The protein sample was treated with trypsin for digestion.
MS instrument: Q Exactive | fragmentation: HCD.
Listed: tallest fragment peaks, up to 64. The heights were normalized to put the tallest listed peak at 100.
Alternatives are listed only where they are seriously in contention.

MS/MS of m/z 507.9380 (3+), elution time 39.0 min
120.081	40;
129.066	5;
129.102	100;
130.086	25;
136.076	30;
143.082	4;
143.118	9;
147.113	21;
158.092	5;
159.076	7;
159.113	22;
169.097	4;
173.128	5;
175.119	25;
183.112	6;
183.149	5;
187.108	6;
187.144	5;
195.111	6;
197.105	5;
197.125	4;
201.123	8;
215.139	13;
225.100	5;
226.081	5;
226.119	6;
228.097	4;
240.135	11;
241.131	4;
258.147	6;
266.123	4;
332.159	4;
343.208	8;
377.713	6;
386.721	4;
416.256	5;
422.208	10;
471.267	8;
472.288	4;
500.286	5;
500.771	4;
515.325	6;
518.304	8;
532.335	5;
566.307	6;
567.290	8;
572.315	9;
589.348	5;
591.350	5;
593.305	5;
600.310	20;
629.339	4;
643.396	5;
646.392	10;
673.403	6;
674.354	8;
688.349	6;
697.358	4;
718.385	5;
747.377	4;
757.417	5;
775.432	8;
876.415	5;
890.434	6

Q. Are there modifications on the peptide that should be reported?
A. No, there is none to report.

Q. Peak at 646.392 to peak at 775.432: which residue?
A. Peak-to-peak difference 129.040; matches glutamate (E), residue mass 129.043.

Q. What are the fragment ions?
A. {"147.11": "y1", "646.39": "y5", "775.43": "y6", "187.11": "b2", "343.21": "b3", "471.27": "b4", "600.31": "b5", "747.38": "b6", "876.42": "b7", "567.29": "b9++", "688.35": "b11++", "129.10": "y1-H2O", "130.09": "y1-NH3", "258.15": "y2-H2O", "757.42": "y6-H2O", "169.10": "b2-H2O", "159.11": "a2", "572.32": "a5", "500.29": "ETRL internal", "120.08": "imm F"}

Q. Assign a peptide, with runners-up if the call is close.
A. SVRQEFETRLEK (0.99)

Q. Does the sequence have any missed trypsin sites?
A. No cut occurred after R3 and R9, so the count is 2.

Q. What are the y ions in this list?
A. y1, y5 and y6.

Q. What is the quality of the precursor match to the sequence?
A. Since the calculated m/z is 507.9388, the error works out to -1.7 ppm.